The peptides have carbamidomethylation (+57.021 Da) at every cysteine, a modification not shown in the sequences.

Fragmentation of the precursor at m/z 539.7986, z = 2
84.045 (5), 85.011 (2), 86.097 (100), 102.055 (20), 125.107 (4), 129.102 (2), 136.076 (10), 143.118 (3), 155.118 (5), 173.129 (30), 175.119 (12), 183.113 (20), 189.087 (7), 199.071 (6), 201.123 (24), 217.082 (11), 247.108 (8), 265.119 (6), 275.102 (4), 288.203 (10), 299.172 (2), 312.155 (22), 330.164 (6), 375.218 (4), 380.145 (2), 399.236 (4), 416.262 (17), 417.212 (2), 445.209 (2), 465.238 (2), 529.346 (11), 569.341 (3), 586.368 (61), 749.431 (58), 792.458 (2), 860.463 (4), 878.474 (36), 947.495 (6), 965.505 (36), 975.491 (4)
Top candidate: LSEYGLQLR
Match probability: 0.99
Modified residues: none
Precursor error: +0.7 ppm
Cleavages seen: 8 of 8
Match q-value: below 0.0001
Precursor neutral mass: 1077.583 Da
Annotated peaks: [(84.045, "imm(E-H2O)"), (86.097, "imm(L/I)"), (102.055, "imm(E)"), (136.076, "imm(Y)"), (173.129, "a2"), (175.119, "y1"), (183.113, "b2-H2O"), (189.087, "SE-CO internal"), (199.071, "SE-H2O internal"), (201.123, "b2"), (217.082, "SE internal"), (288.203, "y2"), (299.172, "GLQ internal"), (312.155, "b3-H2O"), (330.164, "b3"), (375.218, "y6^2"), (380.145, "SEY internal"), (399.236, "y3-NH3"), (416.262, "y3"), (529.346, "y4"), (569.341, "y5-NH3"), (586.368, "y5"), (749.431, "y6"), (860.463, "y7-H2O"), (878.474, "y7"), (947.495, "y8-H2O"), (965.505, "y8")]

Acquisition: Species: Staphylococcus aureus. The study examines how the atypical small RNA RsaC of Staphylococcus aureus controls the oxidative stress response, manganese import and nutritional immunity. Label-free proteomics compared cytoplasmic proteins of tested strains grown for 6 h in BHI or in manganese-depleted (chelex-treated) BHI with or without added MnCl2. Cytoplasmic protein extracts from cells grown 6 h, trypsin digestion, label-free spectral count nanoLC-MS/MS (TripleTOF 5600 or Q Exactive), in triplicate. Conditions of this sample: material: cytoplasmic proteins; method: label-free nanoLC-MS/MS. The enzyme used for digestion was trypsin.